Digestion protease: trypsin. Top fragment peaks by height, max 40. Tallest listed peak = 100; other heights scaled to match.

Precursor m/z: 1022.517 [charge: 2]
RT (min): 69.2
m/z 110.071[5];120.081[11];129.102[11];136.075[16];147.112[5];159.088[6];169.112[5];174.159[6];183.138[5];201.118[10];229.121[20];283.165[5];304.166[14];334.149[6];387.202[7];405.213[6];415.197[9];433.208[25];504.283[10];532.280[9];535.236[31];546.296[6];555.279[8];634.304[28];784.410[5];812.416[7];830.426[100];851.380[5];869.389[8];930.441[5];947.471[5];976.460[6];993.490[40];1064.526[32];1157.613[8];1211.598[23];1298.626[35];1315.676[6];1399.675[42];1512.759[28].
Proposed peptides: {"VEFGVLTSFAYPVVGSDEK": "99%"}
Mods: none
Chemical formula: C95H142N20O30
Calculated mass: 2043.0201 Da
Intensity explained: 83%
Bond coverage: 12 of 18
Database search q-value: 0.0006
Observed mass: 2043.019 Da
Ions assigned:
m/z 110.071[5] n/a;120.081[11] imm(F);129.102[11] y1-H2O;136.075[16] imm(Y);147.112[5] y1;159.088[6] n/a;169.112[5] n/a;174.159[6] n/a;183.138[5] n/a;201.118[10] n/a;229.121[20] b2;283.165[5] n/a;304.166[14] int FGV;334.149[6] n/a;387.202[7] n/a;405.213[6] a4;415.197[9] b4-H2O;433.208[25] b4;504.283[10] a5;532.280[9] b5;535.236[31] y5;546.296[6] n/a;555.279[8] int PVVGSD;634.304[28] y6;784.410[5] n/a;812.416[7] y8-H2O;830.426[100] y8;851.380[5] n/a;869.389[8] n/a;930.441[5] n/a;947.471[5] n/a;976.460[6] y9-NH3;993.490[40] y9;1064.526[32] y10;1157.613[8] n/a;1211.598[23] y11;1298.626[35] y12;1315.676[6] n/a;1399.675[42] y13;1512.759[28] y14.